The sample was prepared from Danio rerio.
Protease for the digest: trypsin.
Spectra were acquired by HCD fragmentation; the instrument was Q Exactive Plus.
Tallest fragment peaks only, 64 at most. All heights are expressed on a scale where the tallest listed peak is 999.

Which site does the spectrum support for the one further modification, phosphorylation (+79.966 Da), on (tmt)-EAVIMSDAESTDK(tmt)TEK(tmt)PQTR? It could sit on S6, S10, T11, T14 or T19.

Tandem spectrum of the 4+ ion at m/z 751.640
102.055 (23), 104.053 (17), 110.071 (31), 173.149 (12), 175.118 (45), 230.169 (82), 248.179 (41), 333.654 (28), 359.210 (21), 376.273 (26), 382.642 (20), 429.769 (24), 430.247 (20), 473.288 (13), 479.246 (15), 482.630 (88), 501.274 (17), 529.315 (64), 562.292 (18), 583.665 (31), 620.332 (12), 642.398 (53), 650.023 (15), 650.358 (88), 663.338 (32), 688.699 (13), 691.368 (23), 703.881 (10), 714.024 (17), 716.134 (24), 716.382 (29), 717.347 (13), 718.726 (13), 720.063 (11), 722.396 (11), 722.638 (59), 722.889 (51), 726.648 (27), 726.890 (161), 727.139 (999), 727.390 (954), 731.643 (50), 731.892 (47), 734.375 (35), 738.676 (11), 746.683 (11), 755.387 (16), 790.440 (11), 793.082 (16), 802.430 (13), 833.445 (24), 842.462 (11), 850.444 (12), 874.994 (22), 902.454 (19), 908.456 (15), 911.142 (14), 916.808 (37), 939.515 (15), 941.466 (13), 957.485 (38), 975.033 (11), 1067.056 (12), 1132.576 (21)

Putting the modification on S6 matches y11^3 at 583.665, y13^3 at 650.358 and y11^2 at 874.994; putting it on S10 does not. Evidence: y11^3 at 583.665, y13^3 at 650.358 and y11^2 at 874.994. Fits S6. Does not fit T11. The fragment evidence, y8^3 at 482.630, y11^3 at 583.665 and y13^3 at 650.358, agrees with S6 but not with T14. The peptide is (tmt)-EAVIMS(ph)DAESTDK(tmt)TEK(tmt)PQTR; the site is S6.

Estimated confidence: firm, 99%
Explained peaks: 102.06 -> imm. E, 104.05 -> imm. M, 175.12 -> y1, 230.17 -> cleaved tag, 359.21 -> b1, 429.77 -> y5^2, 430.25 -> b2, 473.29 -> internal DK(tmt), 482.63 -> y8^3, 501.27 -> y4, 529.32 -> b3, 583.67 -> y11^3, 642.40 -> b4, 650.36 -> y13^3, 688.70 -> y14^3, 727.14 -> p-98^4, 727.39 -> p-98^4 isotope, 842.46 -> b6-98, 874.99 -> y11^2, 939.52 -> y12^2, 957.49 -> b7-98, 975.03 -> y13^2, 1067.06 -> y15-98^2, 1132.58 -> y16-98^2